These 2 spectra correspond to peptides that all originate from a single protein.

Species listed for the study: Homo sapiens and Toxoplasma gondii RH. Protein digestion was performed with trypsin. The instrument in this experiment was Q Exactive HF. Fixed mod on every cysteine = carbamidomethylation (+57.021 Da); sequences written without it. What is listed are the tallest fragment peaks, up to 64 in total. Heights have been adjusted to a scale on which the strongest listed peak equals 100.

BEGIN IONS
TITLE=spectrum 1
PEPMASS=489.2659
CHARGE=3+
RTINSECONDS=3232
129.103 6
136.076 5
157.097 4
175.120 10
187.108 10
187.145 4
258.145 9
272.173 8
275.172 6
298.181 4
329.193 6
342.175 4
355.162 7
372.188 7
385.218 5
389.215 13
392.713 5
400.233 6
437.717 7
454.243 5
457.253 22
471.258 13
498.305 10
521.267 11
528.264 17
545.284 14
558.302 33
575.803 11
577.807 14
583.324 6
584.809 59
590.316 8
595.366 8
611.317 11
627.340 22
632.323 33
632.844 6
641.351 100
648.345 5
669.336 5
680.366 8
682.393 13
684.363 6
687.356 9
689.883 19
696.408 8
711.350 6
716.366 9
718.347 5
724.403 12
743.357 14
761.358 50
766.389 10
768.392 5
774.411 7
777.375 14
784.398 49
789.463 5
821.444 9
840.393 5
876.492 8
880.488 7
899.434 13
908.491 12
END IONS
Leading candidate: SPLLRDPETGAGPR
Confidence: very high
Fragment matches: 157.10 (a2), 175.12 (y1), 272.17 (y2), 298.18 (b3), 329.19 (y3), 385.22 (LRD internal), 400.23 (y4), 457.25 (y5), 498.31 (LLRD internal), 528.26 (y10²⁺), 558.30 (y6), 575.80 (y11-H2O²⁺), 584.81 (y11²⁺), 632.84 (y12-NH3²⁺), 641.35 (y12²⁺), 669.34 (y7-H2O), 682.39 (b6), 689.88 (y13²⁺), 766.39 (y8-H2O), 784.40 (y8), 880.49 (a8), 899.43 (y9), 908.49 (b8)

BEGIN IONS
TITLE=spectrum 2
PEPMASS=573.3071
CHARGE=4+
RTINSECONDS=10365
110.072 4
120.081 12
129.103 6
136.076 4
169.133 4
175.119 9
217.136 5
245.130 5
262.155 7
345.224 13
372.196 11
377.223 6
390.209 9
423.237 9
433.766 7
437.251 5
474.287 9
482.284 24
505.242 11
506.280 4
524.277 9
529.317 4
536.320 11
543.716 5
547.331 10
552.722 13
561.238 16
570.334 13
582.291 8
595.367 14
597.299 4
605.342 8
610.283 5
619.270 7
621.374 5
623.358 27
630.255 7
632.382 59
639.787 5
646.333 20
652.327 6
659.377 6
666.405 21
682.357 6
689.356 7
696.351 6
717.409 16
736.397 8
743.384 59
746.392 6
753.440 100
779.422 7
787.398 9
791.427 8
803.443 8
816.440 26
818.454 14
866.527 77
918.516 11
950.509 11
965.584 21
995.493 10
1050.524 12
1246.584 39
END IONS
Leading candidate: VSVHLSPTNDM[Oxidation]GAVLSALHGLR
Confidence: very high
Fragment matches: 110.07 (imm(H)), 175.12 (y1), 345.22 (y3), 377.22 (y7²⁺), 423.24 (b4), 433.77 (y8²⁺), 437.25 (SVHL internal), 474.29 (y9-H2O²⁺), 482.28 (y4), 524.28 (y15³⁺), 536.32 (b5), 547.33 (y11²⁺), 595.37 (y5), 605.34 (b6-H2O), 623.36 (b6), 666.41 (y6), 753.44 (y7), 803.44 (b8-H2O), 866.53 (y8), 965.58 (y9), 1050.52 (b10)
Looks chimeric with: LMPKPDGSFPGDWLR (3+, m/z 572.63): 646.33 (y5), 682.36 (b6), 743.38 (y6), 1246.58 (y11)

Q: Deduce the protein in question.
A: 26S proteasome non-ATPase regulatory subunit 4,putative (BN1205_064440, B9PM09, Toxoplasma gondii).

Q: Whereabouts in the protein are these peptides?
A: VSVHLSPTNDMGAVLSALHGLR (59-80), SPLLRDPETGAGPR (187-200).

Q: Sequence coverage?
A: The protein has 388 residues and they cover 36 of them (9%).